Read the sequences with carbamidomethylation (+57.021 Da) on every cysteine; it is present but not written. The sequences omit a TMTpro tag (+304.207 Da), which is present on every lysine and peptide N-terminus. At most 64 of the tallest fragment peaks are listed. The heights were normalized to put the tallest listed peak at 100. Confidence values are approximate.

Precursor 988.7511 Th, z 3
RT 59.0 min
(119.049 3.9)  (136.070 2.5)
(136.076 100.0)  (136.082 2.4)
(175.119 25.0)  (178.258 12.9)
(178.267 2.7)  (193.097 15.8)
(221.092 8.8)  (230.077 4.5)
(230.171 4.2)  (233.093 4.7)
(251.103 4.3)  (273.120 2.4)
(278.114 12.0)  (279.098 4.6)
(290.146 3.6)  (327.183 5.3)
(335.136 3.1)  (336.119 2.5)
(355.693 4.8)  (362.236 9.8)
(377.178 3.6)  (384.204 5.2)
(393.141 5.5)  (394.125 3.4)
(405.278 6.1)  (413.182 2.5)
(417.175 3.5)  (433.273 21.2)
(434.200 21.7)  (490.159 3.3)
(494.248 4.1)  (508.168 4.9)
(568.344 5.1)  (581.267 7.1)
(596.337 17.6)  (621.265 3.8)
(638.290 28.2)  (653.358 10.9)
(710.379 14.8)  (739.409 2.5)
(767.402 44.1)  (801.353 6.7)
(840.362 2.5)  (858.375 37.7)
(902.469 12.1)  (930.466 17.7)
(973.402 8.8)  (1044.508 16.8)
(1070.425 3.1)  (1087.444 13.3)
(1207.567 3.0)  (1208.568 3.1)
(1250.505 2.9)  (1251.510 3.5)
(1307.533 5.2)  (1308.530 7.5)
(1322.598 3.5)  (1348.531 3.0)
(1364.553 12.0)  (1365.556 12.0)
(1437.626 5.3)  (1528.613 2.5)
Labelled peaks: 136.08: Imm-Y, 767.40: b6, 858.38: y8, 638.29: y6, 175.12: y1, 434.20: y4, 433.27: b2, 930.47: b7, 596.34: b3, 1044.51: b9, 193.10: internal YG-CO, 710.38: b5, 1087.44: y10, 902.47: a7, 1364.55: y13, 1365.56: y13 13C, 278.11: internal YN, 653.36: b4, 362.24: b1, 973.40: y9, 221.09: internal YG, 1308.53: y12 13C, 581.27: y5, 801.35: y7, 405.28: a2, 393.14: internal YND, 1437.63: b12, 1307.53: y12, 568.34: a3, 279.10: internal YD, 230.08: internal ND, 251.10: internal YD-CO, 621.27: y6-NH3, 377.18: y3, 290.15: y2, 1322.60: b11, 1251.51: y11 13C, 417.18: y4-NH3, 394.13: internal YDD, 335.14: internal GYN, 1208.57: b10 13C, 1070.43: y10-NH3, 1207.57: b10, 1250.51: y11, 840.36: y8-H2O, 739.41: a6, 336.12: internal GYD, 273.12: y2-NH3
Sequence: GAYGGGYGGYDDYGGYNDGYGFGSDR 0.99
Modifications: only the fixed ones
Molecular formula: C125[13C]7H171N31[15N]2O46
Calculated mass: 2963.2231 Da
Precursor mass error: +2.8 ppm
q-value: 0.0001
Protein match: Heterogeneous nuclear ribonucleoprotein H2 (Hnrnph2, P70333)
Protein positions: 234-259
Stretches of unproven order: none

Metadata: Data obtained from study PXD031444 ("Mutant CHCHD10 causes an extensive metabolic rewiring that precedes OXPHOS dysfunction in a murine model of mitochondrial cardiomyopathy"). Taxonomy: Mus musculus. Recorded for this sample: material: heart. Protease used: trypsin. Note that the data were acquired on Orbitrap Fusion Lumos with HCD fragmentation.